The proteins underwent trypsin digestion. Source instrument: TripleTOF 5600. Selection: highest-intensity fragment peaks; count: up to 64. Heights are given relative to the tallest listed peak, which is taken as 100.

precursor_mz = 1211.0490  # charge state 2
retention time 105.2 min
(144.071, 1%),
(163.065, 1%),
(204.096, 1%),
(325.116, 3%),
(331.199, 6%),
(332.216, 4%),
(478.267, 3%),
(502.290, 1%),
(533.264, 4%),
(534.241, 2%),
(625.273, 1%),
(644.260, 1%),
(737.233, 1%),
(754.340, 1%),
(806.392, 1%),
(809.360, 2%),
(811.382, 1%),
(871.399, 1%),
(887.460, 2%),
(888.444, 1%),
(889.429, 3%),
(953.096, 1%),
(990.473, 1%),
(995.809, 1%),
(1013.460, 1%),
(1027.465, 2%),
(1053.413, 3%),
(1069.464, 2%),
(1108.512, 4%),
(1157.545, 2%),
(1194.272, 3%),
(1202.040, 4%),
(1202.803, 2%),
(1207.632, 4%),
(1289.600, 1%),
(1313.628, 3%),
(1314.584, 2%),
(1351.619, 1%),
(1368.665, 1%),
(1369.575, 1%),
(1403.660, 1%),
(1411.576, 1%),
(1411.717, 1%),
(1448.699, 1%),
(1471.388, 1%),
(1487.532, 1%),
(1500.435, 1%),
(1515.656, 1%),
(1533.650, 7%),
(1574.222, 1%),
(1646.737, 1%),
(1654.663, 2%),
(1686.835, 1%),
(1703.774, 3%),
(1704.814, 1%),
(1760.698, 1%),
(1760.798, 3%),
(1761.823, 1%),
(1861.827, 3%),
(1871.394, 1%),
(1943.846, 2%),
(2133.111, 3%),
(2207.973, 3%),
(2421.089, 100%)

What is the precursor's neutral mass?
2420.083 Da, i.e. (m/z − 1.00728) × 2.

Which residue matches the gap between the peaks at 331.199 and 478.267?
The step is 147.068; phenylalanine (F) has residue mass 147.068 and matches it.

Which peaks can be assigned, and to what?
331.199 [y3] | 478.267 [y4] | 644.260 [b7-17] | 809.360 [y7] | 871.399 [b10-17] | 1108.512 [b12] | 1202.040 [precursor-18^2] | 1351.619 [b14-17] | 1368.665 [b14] | 1515.656 [y13-18] | 1533.650 [y13] | 1646.737 [y14] | 1703.774 [y15] | 1760.798 [y16] | 1861.827 [y17] | 1943.846 [b19] | 2207.973 [y21] | 2421.089 [precursor]

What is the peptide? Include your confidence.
{"NVAAGM[Oxidation]TGGLGYFLDEDDTFPSK": "very strong"}

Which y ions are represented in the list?
y3, y4, y7, y13, y14, y15, y16, y17 and y21.

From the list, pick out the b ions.
b12, b14 and b19.

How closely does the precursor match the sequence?
m/z calculated: 1211.0494. Resulting error: -0.3 ppm.

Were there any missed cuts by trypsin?
No, none.